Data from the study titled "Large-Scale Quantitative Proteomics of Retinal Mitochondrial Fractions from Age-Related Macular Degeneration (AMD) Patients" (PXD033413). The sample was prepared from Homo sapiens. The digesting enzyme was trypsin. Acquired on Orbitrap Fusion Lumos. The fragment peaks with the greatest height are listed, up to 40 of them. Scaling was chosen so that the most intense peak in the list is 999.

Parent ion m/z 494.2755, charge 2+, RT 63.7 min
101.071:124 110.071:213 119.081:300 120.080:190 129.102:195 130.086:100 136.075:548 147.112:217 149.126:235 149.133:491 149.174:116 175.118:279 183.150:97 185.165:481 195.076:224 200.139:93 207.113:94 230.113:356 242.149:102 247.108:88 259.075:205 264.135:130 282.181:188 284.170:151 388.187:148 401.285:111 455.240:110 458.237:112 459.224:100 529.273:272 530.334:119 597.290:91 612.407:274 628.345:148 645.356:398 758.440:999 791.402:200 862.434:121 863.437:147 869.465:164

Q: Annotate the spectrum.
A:
y1 175.118
y3 401.285
y4 530.334
y5 645.356
y6 758.440
b2 230.113
y7-NH3 869.465
imm. Q 101.071

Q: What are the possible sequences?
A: TQIDELLR, 0.99

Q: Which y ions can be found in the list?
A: y1, y3, y4, y5 and y6.

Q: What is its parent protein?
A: TATA element modulatory factor (TMF1, P82094), residues 1082 to 1089.

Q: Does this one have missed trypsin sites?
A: No.